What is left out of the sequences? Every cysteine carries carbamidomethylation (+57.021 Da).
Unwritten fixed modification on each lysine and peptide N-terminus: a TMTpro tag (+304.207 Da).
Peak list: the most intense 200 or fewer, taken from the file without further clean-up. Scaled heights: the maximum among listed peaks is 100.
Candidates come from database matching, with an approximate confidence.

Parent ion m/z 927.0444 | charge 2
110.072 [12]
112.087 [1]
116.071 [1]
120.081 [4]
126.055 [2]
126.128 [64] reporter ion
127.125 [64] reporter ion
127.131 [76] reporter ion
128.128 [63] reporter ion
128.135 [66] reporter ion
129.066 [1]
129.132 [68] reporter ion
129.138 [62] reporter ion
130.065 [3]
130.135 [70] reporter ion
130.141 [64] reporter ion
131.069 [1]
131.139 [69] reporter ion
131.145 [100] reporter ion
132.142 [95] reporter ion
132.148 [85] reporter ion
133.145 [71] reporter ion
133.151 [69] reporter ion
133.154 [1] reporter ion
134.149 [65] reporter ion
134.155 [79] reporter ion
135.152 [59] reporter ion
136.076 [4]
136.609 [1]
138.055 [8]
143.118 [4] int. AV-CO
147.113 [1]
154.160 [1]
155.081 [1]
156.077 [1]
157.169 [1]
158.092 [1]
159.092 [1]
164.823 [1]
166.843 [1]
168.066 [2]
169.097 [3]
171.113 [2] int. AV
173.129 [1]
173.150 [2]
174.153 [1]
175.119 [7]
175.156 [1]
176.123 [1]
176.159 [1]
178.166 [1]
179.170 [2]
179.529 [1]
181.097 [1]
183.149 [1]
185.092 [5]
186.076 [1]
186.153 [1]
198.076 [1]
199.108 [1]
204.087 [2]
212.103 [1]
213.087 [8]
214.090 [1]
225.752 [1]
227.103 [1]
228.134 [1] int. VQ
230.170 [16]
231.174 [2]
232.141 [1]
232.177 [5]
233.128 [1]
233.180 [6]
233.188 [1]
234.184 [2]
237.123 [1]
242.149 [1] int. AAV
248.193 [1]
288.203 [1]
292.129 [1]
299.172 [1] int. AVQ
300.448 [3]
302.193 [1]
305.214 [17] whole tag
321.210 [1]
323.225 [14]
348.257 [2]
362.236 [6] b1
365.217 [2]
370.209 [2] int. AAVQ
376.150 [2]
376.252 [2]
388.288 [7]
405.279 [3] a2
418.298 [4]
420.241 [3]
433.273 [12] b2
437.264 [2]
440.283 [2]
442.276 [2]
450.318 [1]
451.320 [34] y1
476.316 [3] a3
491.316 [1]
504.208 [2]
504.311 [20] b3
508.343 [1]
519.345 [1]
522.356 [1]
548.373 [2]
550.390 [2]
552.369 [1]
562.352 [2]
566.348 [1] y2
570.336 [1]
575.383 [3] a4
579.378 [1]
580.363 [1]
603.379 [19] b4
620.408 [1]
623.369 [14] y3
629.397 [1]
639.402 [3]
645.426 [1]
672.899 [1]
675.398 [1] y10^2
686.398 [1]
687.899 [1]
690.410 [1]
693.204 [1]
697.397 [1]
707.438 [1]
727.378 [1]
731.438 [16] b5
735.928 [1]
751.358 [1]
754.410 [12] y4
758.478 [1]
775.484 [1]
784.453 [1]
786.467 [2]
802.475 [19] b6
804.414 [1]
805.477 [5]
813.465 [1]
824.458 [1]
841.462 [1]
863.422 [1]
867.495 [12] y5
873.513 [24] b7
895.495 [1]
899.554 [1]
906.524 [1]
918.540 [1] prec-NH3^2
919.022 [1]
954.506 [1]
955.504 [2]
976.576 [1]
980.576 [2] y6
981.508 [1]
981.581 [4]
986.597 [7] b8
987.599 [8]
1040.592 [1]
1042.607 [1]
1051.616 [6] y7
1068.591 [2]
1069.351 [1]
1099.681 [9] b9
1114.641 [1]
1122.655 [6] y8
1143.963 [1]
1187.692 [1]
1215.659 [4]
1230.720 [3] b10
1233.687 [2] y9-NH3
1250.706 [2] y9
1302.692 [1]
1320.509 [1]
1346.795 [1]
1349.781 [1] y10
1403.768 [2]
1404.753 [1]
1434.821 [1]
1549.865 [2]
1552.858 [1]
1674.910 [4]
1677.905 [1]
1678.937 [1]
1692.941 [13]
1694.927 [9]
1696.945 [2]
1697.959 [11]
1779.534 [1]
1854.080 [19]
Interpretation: GAAVQAAILMGDK (99%)
Mods: only the fixed ones | Error: +0.3 ppm | Bond coverage: 12 of 12 | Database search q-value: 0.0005 | Precursor neutral mass: 1852.074 Da | Peptide ends: one end was not made by the enzyme | Residues the ladder does not order: none

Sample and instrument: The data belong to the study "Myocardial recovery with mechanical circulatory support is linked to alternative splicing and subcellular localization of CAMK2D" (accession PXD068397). The sample was obtained from Homo sapiens. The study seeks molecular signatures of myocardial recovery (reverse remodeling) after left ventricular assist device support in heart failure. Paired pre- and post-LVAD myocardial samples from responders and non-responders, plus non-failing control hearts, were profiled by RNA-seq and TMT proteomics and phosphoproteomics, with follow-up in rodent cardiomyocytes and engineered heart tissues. Protease for the digest: trypsin. The instrument was Q Exactive HF-X. The peak lists were processed by MaxQuant, which moves fragments of known charge to their 1+ m/z.